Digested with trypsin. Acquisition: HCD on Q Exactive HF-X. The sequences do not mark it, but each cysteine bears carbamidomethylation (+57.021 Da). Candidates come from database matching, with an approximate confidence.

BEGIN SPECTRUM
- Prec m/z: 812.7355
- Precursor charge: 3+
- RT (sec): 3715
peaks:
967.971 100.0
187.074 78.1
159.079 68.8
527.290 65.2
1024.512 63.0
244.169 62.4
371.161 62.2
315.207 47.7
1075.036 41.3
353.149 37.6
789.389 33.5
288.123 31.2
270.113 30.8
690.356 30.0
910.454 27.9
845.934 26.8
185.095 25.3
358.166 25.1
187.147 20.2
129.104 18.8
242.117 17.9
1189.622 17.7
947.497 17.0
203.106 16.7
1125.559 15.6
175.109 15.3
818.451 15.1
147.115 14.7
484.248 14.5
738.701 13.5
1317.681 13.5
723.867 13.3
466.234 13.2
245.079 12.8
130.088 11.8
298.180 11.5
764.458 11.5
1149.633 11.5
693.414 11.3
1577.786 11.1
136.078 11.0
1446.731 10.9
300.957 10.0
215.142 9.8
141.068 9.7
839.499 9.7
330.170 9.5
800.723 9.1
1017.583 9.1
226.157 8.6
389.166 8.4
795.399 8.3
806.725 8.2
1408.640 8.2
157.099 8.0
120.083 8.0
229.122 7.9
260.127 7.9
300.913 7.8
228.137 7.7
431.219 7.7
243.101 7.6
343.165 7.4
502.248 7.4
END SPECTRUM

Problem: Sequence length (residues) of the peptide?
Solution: 21 residues in total.

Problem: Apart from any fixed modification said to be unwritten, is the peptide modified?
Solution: No modifications to list.

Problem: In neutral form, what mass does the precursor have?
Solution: Subtract 1.00728 from the m/z and multiply the result by 3: 2435.185 Da.

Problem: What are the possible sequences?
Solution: DATTLDELMEQLEEKYPDAPK
Confidence: almost certain, 99%

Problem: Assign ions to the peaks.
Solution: 129.104 y1-H2O; 130.088 y1-NH3; 136.078 imm(Y); 147.115 y1; 159.079 a2; 175.109 internal-TT-CO; 185.095 internal-TT-H2O; 187.074 b2; 187.147 internal-TL-CO; 203.106 internal-TT; 215.142 internal-TL; 226.157 y2-H2O; 229.122 internal-LD; 244.169 y2; 245.079 internal-DE; 260.127 a3; 270.113 b3-H2O; 288.123 b3; 298.180 y3-NH3; 315.207 y3; 330.170 internal-TLD; 358.166 internal-LDE; 371.161 b4-H2O; 431.219 internal-TTLD; 484.248 b5-H2O; 527.290 y5; 690.356 y6; 723.867 y12²⁺; 789.389 y13²⁺; 806.725 precursor-H2O³⁺; 818.451 y7; 845.934 y14²⁺; 910.454 y15²⁺; 947.497 y8; 967.971 y16²⁺; 1024.512 y17²⁺; 1075.036 y18²⁺; 1125.559 y19²⁺; 1189.622 y10; 1317.681 y11; 1446.731 y12; 1577.786 y13

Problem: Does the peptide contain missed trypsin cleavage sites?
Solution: Yes, 1: after K15.